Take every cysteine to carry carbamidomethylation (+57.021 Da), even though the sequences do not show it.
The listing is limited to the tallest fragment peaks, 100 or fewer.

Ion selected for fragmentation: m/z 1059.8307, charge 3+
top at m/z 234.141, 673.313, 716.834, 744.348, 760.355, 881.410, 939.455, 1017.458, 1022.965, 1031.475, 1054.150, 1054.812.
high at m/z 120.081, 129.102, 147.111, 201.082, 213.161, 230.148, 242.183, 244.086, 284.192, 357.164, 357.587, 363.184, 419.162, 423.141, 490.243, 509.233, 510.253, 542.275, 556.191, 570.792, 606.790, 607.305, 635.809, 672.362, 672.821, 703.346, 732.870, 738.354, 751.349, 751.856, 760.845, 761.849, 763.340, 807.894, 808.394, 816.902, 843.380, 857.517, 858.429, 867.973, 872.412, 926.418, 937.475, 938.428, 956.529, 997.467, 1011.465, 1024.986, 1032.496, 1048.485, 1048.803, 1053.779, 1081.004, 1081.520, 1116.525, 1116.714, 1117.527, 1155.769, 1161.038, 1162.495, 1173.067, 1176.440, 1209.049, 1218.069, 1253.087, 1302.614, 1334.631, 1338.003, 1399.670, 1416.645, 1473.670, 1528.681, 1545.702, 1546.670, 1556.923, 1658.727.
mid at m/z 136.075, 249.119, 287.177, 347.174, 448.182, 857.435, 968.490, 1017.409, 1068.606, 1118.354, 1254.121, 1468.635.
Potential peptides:
1. KLHEGGLSNFEGYSLENWVCLAYFESK | 99%
Mods: only the fixed ones
Molecular formula: C145H209N35O44S
Intensity explained: 51%
Bonds covered: 17 of 26
Organism: Equus caballus
Neutral mass: 3176.470 Da
Residues the ladder does not order: K1-L2, H3-F10, G12-Y13
Marked peaks: 120.08 imm. F, 129.10 y1-H2O, 136.08 imm. Y, 147.11 y1, 234.14 y2, 242.18 b2, 363.18 y3, 509.23 y8++, 510.25 y4, 542.28 b10++, 606.79 b11++, 673.31 y5, 716.83 b13++, 744.35 y6, 751.35 b14-H2O++, 751.86 b14-NH3++, 760.36 b14++, 807.89 b15-H2O++, 808.39 b15-NH3++, 816.90 b15++, 857.44 y7, 872.41 b16-H2O++, 881.41 b16++, 938.43 b17++, 1017.46 y8, 1022.97 b18-NH3++, 1031.48 b18++, 1054.15 p-NH3+++, 1081.00 b19++, 1116.53 y9, 1161.04 b20++, 1209.05 b21-NH3++, 1253.09 b22++, 1302.61 y10, 1334.63 b23++, 1416.65 y11, 1468.64 y25++, 1528.68 y12-NH3, 1545.70 y12

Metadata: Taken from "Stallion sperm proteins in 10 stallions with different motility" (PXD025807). The sample originates from Equus caballus. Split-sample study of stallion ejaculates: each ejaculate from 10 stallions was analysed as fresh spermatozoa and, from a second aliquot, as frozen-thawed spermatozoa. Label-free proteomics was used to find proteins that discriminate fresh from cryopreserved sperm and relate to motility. The sample: material: spermatozoa; method: reversed-phase UHPLC, positive ESI, Q-TOF, auto MS/MS, label-free. Digestion of the proteins employed trypsin. The data were collected using CID fragmentation.